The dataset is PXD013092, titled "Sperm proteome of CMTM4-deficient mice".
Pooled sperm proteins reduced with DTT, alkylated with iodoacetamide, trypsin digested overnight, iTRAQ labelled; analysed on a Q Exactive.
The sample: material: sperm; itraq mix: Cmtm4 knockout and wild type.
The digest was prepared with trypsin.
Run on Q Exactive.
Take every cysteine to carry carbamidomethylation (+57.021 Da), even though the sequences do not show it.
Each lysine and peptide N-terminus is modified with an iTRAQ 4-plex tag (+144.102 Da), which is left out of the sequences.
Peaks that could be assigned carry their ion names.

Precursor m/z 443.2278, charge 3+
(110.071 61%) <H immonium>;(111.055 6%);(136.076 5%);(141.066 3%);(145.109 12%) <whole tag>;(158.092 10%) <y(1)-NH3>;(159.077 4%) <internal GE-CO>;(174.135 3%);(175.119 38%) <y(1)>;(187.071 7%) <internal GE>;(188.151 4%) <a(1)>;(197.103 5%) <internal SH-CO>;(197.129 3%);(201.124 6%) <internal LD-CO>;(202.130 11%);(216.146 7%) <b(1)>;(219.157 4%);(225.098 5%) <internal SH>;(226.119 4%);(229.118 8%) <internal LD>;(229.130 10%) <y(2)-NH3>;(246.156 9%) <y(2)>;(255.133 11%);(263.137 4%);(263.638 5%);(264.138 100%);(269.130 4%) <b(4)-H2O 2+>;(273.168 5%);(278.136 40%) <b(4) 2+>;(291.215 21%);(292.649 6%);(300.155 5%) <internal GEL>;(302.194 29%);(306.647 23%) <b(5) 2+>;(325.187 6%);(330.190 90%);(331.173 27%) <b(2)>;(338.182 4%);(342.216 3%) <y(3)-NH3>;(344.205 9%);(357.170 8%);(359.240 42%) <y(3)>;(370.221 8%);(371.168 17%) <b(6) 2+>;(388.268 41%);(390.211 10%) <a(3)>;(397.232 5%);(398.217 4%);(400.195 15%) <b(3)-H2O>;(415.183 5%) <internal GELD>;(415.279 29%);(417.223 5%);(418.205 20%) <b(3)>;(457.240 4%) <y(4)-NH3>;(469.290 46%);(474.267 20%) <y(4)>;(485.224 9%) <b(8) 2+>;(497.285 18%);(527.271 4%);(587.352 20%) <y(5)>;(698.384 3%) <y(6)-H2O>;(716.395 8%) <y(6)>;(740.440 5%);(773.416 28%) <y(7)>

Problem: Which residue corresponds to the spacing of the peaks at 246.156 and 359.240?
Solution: Peak-to-peak difference 113.084; matches leucine or isoleucine (L/I), residue mass 113.084.

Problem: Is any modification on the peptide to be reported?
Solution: Nope.

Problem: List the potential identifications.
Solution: ADSHGELDLAR
Reliability: confident

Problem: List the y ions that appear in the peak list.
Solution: y1, y2, y3, y4, y5, y6 and y7.

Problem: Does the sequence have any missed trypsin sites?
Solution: There are none.

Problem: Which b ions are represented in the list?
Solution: b1, b2, b3, b4, b5, b6 and b8.